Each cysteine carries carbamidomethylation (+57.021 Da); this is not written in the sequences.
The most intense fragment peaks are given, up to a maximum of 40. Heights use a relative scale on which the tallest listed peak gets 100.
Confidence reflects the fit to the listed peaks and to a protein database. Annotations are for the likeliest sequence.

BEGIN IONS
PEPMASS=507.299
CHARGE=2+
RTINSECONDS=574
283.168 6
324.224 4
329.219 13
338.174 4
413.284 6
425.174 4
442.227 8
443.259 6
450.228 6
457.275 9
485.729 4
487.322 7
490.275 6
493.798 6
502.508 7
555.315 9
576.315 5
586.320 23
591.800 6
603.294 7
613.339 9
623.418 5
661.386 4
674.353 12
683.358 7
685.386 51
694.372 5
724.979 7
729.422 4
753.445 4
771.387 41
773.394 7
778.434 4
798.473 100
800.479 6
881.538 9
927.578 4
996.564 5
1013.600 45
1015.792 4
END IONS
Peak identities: 457.275 y4, 586.320 y5 +E, 685.386 y6 +V, 798.473 y7 +L, 329.219 b3 +SKL, 1013.600 precursor, 442.227 VEVN internal
Match: SKLVEVNPK
How sure: 0.90
Other candidates: none close
Calculated monoisotopic mass: 1012.5917 Da
Matched intensity: 52%
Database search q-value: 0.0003
Protein: Proteoglycan 4 (PRG4, Q92954)
Location: 1085-1093
Species: Homo sapiens
Cleavage: one end was not made by the enzyme
Residues whose order the peaks leave open: S1-K2, V6-K9

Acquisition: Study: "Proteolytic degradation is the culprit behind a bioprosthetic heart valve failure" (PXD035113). The biological source of the sample is Homo sapiens. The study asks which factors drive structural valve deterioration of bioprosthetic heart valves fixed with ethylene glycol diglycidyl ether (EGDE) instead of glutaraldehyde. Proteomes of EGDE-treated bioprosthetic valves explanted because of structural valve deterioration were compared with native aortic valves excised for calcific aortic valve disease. Digest: trypsin. The experiment used maXis as its mass spectrometer.